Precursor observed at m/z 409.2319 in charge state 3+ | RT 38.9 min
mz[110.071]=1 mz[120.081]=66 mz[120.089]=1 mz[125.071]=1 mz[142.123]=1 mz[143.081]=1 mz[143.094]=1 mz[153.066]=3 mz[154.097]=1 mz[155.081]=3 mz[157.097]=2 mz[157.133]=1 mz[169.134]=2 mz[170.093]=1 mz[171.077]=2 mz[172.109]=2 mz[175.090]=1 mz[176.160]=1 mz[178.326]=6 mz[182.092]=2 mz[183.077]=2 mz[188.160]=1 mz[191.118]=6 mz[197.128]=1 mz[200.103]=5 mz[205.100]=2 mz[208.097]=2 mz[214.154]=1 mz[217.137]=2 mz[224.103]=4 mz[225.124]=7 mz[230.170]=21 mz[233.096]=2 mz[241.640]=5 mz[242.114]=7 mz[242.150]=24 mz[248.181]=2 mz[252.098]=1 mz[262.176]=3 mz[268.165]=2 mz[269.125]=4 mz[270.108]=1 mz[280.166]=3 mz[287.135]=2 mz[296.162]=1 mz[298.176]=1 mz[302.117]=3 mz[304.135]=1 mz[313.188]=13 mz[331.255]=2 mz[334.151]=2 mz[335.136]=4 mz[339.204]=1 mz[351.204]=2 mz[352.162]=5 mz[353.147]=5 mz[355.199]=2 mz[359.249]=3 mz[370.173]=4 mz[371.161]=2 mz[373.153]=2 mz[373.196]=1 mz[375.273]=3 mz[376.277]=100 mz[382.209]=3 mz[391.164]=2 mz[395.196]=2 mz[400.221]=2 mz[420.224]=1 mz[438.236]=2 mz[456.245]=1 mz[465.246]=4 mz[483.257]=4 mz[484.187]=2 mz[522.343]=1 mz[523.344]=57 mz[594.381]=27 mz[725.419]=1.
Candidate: IQASTMAFK[TMT6plex] 0.99
Modifications: a TMT 6/10/11-plex tag on K9
Elemental formula: C52[13C]4H93N12[15N]O15S
Mass error: -0.1 ppm
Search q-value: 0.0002
Protein match: Transgelin-2 (TAGLN2, P37802)
Residues: 80-88
Order taken from the database: I1-Q2
Ion assignments:
- 120.081: immonium F
- 172.109: internal QA-CO
- 200.103: internal QA
- 205.100: internal TM-CO
- 214.154: a2
- 225.124: b2-NH3
- 230.170: tag ion
- 233.096: internal TM
- 242.150: b2
- 262.176: y2++
- 269.125: internal QAS-H2O
- 287.135: internal QAS
- 296.162: b3-NH3
- 304.135: internal TMA
- 313.188: b3
- 359.249: y1-NH3
- 376.277: y1
- 382.209: b4-H2O
- 391.164: internal ASTM
- 400.221: b4
- 483.257: b5-H2O
- 523.344: y2
- 594.381: y3
- 725.419: y4

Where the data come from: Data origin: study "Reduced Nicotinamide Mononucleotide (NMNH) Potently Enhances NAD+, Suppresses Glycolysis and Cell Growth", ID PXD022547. The sample material stems from Homo sapiens. Experimental condition: material: cultured cells. The digestion used trypsin. How were the spectra acquired? On Orbitrap Fusion Lumos, using HCD.